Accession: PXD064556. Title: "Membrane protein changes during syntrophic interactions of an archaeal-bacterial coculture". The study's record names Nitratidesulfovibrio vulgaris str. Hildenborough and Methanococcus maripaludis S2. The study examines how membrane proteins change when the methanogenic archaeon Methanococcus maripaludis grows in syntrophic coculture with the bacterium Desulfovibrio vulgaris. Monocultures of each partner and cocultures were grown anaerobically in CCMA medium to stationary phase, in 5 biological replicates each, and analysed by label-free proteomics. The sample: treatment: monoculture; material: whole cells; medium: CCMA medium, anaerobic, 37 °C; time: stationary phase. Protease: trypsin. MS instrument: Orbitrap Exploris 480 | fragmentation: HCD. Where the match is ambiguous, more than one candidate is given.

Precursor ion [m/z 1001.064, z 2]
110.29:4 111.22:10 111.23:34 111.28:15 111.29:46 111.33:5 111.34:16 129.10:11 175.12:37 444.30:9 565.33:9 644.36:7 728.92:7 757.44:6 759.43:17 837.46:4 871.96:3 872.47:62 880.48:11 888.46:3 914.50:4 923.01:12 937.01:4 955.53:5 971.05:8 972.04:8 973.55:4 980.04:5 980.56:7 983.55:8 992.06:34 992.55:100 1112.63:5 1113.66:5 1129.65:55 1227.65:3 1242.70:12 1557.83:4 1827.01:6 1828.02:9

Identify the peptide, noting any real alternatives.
{"KISSEVLDKLEWEIRR": "99%"}

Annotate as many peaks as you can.
y1 175.12; y3 444.30; y8++ 565.33; b6 644.36; y11++ 728.92; b7 757.44; y5 759.43; y14-NH3++ 871.96; b8 872.47; y14++ 880.48; y6 888.46; y15++ 937.01; b9-NH3 983.55; parent-H2O++ 992.06; parent-NH3++ 992.55; y8-NH3 1112.63; b10 1113.66; y8 1129.65; y9-NH3 1227.65; b11 1242.70; b13 1557.83; b15 1827.01; b15 13C 1828.02

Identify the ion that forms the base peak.
The peak at m/z 992.55 is the ion parent-NH3++, which here means the whole peptide after loss of ammonia.

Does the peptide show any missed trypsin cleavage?
The chain stayed uncut after K1, K9 and R15, which makes 3.